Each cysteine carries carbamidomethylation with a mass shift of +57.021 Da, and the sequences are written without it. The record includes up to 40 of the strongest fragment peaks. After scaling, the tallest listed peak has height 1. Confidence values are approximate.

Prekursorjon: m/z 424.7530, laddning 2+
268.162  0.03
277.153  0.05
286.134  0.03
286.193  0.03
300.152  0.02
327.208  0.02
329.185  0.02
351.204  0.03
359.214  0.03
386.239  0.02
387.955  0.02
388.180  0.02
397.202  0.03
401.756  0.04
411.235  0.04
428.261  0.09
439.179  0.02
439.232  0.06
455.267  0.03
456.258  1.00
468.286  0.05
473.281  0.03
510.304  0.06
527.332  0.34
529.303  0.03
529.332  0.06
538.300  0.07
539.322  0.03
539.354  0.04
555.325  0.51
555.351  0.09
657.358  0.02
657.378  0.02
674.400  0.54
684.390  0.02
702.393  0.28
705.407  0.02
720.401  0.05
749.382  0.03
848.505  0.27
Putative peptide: RIGEVFK
Confidence: 90%
PTMs: none
Precursor mass error: -0.2 ppm
Backbone bonds with an ion: 4 of 6
Source protein: ATP-dependent Clp protease ATP-binding subunit ClpX (clpX, Q9L7X5)
Position in protein: 281-287
Species: Brucella abortus
Residues the ladder does not order: R1-G3
Explained peaks: b4 at 456.258, y6-H2O at 674.400, b5 at 555.325, a5 at 527.332, b6 at 702.393, a4 at 428.261, b5-NH3 at 538.300, b4-NH3 at 439.232, y2-NH3 at 277.153, b3 at 327.208, b6-H2O at 684.390

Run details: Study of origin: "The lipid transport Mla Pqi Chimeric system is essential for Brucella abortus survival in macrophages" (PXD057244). Biological source: Brucella abortus. Experimental condition: material: cell lysate; extract: Strep-tag affinity pull-down of MpcA (MagStrep XT beads). The protein sample was treated with trypsin for digestion. These spectra were measured on timsTOF Pro.